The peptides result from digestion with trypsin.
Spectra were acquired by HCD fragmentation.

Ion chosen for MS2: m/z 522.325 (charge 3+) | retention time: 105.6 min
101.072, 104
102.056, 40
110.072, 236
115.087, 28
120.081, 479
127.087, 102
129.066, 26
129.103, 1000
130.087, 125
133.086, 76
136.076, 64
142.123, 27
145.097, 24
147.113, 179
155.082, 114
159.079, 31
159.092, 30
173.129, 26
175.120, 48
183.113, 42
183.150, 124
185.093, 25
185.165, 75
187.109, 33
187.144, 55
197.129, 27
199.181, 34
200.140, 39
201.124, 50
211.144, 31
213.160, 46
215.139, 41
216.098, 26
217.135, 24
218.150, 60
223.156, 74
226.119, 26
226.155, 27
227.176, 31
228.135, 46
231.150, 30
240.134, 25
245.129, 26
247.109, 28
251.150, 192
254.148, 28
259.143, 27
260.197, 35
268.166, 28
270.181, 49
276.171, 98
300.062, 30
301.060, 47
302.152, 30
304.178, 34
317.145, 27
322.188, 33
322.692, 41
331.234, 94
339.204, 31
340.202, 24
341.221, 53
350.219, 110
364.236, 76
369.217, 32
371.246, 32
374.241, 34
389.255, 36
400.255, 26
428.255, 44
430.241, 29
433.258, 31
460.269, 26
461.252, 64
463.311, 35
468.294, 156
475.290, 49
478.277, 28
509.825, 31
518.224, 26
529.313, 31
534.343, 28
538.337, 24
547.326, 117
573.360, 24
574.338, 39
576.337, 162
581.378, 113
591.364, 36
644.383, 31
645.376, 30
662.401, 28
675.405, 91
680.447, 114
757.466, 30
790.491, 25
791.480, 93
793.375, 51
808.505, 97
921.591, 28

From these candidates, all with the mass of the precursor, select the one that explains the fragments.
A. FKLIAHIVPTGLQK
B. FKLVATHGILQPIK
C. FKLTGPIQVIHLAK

It's C: FKLTGPIQVIHLAK. How many b and y ions match? 4 for A, 4 for B and 16 for C.

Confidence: secure, 99%
Peak labels:
101.072  immonium Q
110.072  immonium H
120.081  immonium F
129.103  y1-18
130.087  y1-17
147.113  y1
200.140  y2-18
201.124  y2-17
218.150  y2
259.143  b2-17
268.166  internal GPI
276.171  b2
322.188  internal HLA
322.692  b6^2
331.234  y3
339.204  internal PIQ
341.221  internal IQV
350.219  internal VIH
364.236  internal IHL
369.217  internal LTGP
371.246  b3-18
389.255  b3
400.255  internal KLTG
468.294  y4
478.277  internal QVIH
509.825  y9^2
529.313  b5-18
538.337  y10^2
547.326  b5
581.378  y5
644.383  b6
680.447  y6
757.466  b7
791.480  y7-17
808.505  y7
921.591  y8